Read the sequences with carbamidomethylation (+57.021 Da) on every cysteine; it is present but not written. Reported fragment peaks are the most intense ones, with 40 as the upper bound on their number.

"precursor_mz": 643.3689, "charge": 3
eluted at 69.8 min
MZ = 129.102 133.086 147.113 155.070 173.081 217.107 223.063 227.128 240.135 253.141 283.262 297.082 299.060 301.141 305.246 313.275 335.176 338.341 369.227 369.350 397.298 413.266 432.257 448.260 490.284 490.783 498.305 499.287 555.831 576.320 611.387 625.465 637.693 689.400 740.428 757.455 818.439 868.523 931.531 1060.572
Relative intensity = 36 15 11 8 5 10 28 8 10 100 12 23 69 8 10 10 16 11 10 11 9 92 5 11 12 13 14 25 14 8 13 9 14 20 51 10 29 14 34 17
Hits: {"VRLELEKELELQIGMK": 0.99}
Modifications: none
Chemical formula: C85H150N22O26S
Monoisotopic mass: 1927.0812 Da
Precursor error: +1.9 ppm
Matched intensity: 43%
Protein's organism: Homo sapiens
Residues whose order the peaks leave open: V1-E4, G14-M15
Fragment annotation: y1 (147.113), y3 (335.176), y4 (448.260), y5 (576.320), y6 (689.400), y7 (818.439), y8 (931.531), y9 (1060.572), b4 (498.305), b5 (611.387), b6 (740.428), b7 (868.523), b8^2+ (499.287), b9^2+ (555.831), y1-H2O (129.102), b8-H2O^2+ (490.284), b8-NH3^2+ (490.783), parent-NH3^3+ (637.693)

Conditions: Species sampled: Homo sapiens. Enzyme used for proteolysis: trypsin. Peptides were fragmented with HCD.